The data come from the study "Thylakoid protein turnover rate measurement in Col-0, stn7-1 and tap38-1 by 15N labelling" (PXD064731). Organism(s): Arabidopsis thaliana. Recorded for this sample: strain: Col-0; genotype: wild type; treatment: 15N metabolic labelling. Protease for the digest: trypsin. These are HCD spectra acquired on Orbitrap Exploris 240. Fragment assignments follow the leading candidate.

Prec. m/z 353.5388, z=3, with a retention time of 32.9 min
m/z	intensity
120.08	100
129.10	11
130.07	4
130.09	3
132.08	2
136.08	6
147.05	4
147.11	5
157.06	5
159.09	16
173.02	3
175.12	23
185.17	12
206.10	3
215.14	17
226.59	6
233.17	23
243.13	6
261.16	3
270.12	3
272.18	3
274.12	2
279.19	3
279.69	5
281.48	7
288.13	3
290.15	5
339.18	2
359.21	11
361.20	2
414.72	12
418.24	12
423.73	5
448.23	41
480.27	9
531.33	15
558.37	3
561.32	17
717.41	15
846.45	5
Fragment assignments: 175.12 = y1; 290.15 = y2; 418.24 = y3; 531.33 = y4; 717.41 = y5; 359.21 = y5++; 846.45 = y6; 423.73 = y6++; 480.27 = y7++; 414.72 = y6-H2O++; 185.17 = a2; 159.09 = imm W
Suggested sequence: VLEWLKDR
Match confidence: 99%
Alternative assignments: none in contention
PTMs: none; Elemental formula: C49H79N13O13; Explained intensity: 32%; Bonds covered: 7 of 7; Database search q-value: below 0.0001; Stretches of unproven order: none